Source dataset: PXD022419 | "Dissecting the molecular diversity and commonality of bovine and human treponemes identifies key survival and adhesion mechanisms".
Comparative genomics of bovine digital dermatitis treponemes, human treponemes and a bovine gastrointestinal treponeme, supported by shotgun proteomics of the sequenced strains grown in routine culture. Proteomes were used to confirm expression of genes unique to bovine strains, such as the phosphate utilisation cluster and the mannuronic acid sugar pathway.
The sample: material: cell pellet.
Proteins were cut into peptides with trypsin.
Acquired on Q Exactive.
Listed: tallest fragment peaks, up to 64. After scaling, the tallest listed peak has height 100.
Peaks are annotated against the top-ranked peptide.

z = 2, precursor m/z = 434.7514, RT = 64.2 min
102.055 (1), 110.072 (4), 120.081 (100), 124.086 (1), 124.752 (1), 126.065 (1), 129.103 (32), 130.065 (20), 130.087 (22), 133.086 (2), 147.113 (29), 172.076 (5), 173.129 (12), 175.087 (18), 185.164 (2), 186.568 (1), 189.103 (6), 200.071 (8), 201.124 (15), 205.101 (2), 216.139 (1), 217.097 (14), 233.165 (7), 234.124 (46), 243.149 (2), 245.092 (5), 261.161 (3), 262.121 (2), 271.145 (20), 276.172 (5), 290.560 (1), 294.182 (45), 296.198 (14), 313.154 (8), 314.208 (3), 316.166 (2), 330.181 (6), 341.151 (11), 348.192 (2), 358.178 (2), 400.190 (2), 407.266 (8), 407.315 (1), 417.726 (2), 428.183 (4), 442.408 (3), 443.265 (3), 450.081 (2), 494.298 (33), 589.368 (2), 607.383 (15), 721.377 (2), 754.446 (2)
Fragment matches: y1 +K 147.113; y2 +F 294.182; y3 +L 407.266; y4 +S 494.298; y5 +L 607.383; y6 +F 754.446; b2 +NF 262.121; y1-H2O 129.103; y1-NH3 130.087; y2-H2O 276.172; y5-H2O 589.368; b2-NH3 245.092; b3-NH3 358.178; a2 234.124; int. LS-CO 173.129; int. LS 201.124; int. FL-CO 233.165; int. FL 261.161; int. LSL-H2O 296.198; int. LSL 314.208; int. FLS-H2O 330.181; int. FLS 348.192; imm. F 120.081
Putative IDs:
* NFLSLFK (0.99)
Molecular formula: C43H65N9O10
Calculated monoisotopic mass: 867.4854 Da
Bond coverage: 6 of 6
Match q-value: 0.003
Order not fixed by the main ion series: none